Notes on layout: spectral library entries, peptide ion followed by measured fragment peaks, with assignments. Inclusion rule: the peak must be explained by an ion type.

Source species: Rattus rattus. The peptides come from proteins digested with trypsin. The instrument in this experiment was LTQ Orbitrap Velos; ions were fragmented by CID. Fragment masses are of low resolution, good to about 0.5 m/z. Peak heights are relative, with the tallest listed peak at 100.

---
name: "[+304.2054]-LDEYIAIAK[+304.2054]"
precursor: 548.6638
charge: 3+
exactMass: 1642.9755
data:
  318.34: 6  # y3 2+
  353.91: 4  # y4 2+
  413.36: 6  # b4 2+
  451.36: 80  # y1
  452.33: 9  # y1 isotope
  461.02: 2  # b5-H2O 2+
  469.88: 36  # b5 2+
  505.33: 66  # a2 or b6 2+
  522.34: 100  # y2
  523.32: 14  # y2 isotope
  561.93: 56  # b7 2+
  597.51: 47  # b8 2+
  635.45: 25  # y3
  636.43: 6  # y3 isotope
  662.40: 4  # b3
  706.50: 15  # y4
  707.48: 3  # y4 isotope
  825.47: 19  # b4
  826.46: 5  # b4 isotope
  938.55: 16  # b5
  939.55: 6  # b5 isotope
  1009.58: 39  # b6
  1010.57: 13  # b6 isotope
  1122.65: 1  # b7
P(correct): 0.99

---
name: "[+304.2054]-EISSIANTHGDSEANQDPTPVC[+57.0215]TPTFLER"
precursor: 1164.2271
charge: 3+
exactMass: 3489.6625
data:
  406.26: 5  # a1
  417.31: 10  # y3
  434.29: 44  # b1
  435.33: 8  # b1 isotope
  703.56: 4  # b4-H2O
  721.58: 5  # b4
  762.51: 14  # y6
  816.59: 5  # b5-H2O
  834.64: 6  # b5
  863.69: 8  # y7
  905.71: 8  # b6
  906.71: 5  # b6 isotope
  1019.71: 11  # b7
  1020.67: 7  # b7 isotope
  1023.59: 15  # y8
  1024.60: 9  # y8 isotope
  1037.73: 11  # b17 2+
  1120.73: 4  # b8
  1219.69: 34  # y10
  1220.67: 21  # y10 isotope
  1239.66: 3  # b9-H2O
  1257.63: 11  # b9
  1258.76: 7  # b9 isotope
  1399.79: 8  # y12-H2O
  1400.77: 9  # y12-NH3
  1417.83: 100  # y12
  1418.82: 66  # y12 isotope
  1429.78: 6  # b11
  1430.84: 3  # b11 isotope
  1532.93: 8  # y13
  1533.89: 8  # y13 isotope
  1645.94: 3  # b13
  1660.94: 4  # y14
  1662.00: 3  # y14 isotope
  1846.00: 5  # y16
  1846.97: 4  # y16 isotope
P(correct): 0.99

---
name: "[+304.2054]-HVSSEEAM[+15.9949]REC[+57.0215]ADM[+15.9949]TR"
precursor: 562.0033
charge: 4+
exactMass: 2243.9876
data:
  221.68: 40  # b1 2+
  271.30: 19  # b2 2+
  314.80: 22  # b3 2+
  423.06: 20  # y3 or b5 2+
  442.32: 100  # b1
  443.30: 15  # b1 isotope
  487.40: 13  # b6 2+
  513.41: 12  # a2
  601.59: 8  # y9 2+
  637.03: 20  # y10 2+
  701.53: 23  # y11 2+
  766.03: 10  # y12 2+
  809.62: 37  # y13 2+
  853.09: 79  # y14 2+
  902.64: 15  # y15 2+
P(correct): 0.99

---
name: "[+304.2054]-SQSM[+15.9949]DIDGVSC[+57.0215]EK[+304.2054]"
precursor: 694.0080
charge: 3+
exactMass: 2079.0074
data:
  370.66: 6  # y3 2+
  414.34: 14  # y4 2+
  451.35: 41  # y1
  452.36: 7  # y1 isotope
  463.67: 5  # y5 2+
  520.29: 14  # b2
  549.52: 9  # b7 2+
  562.46: 7  # y2-H2O
  568.95: 8  # b8-H2O 2+
  577.92: 33  # b8 2+
  580.35: 44  # y2
  581.39: 8  # y2 isotope
  607.32: 5  # b3
  618.39: 10  # b9-H2O 2+
  627.44: 42  # b9 2+
  661.97: 22  # b10-H2O 2+
  740.42: 39  # y3
  741.45: 11  # y3 isotope
  754.37: 6  # b4
  809.45: 11  # y4-H2O
  827.48: 100  # y4
  828.54: 27  # y4 isotope
  869.40: 17  # b5
  870.58: 5  # b5 isotope
  982.53: 20  # b6
  1097.52: 14  # b7
  1154.53: 23  # b8
  1155.57: 10  # b8 isotope
  1253.57: 21  # b9
  1254.66: 12  # b9 isotope
  1340.65: 5  # b10
P(correct): 0.99

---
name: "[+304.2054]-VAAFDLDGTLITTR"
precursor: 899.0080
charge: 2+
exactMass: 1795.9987
data:
  376.48: 14  # a1
  404.39: 51  # b1
  405.46: 3  # b1 isotope
  475.39: 19  # b2
  476.47: 3  # b2 isotope
  490.29: 6  # y4
  546.46: 15  # b3
  603.55: 3  # y5
  693.47: 4  # b4
  704.54: 3  # y6
  743.65: 4  # y7-H2O
  761.57: 100  # y7
  762.55: 33  # y7 isotope
  808.64: 33  # b5
  809.65: 9  # b5 isotope
  972.64: 4  # y9-NH3
  989.70: 38  # y9
  990.68: 17  # y9 isotope
  1018.80: 3  # b7-H2O
  1036.71: 29  # b7
  1037.66: 18  # b7 isotope
  1093.81: 5  # b8
  1104.84: 16  # y10
  1105.92: 10  # y10 isotope
  1194.86: 3  # b9
  1251.84: 18  # y11
  1252.84: 14  # y11 isotope
  1307.73: 4  # b10
  1322.88: 15  # y12
  1323.89: 15  # y12 isotope
  1393.84: 64  # y13
  1394.88: 31  # y13 isotope
  1493.93: 19  # a12
P(correct): 0.99

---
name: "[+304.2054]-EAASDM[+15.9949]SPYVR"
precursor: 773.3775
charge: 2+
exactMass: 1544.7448
data:
  434.32: 100  # b1
  435.37: 11  # b1 isotope
  505.24: 59  # b2
  534.33: 24  # y4
  576.36: 45  # b3
  663.48: 16  # b4
  778.47: 99  # b5
  779.57: 29  # b5 isotope
  970.57: 36  # y8
  1041.56: 37  # y9
  1042.57: 15  # y9 isotope
  1112.60: 78  # y10
  1113.55: 33  # y10 isotope
P(correct): 0.99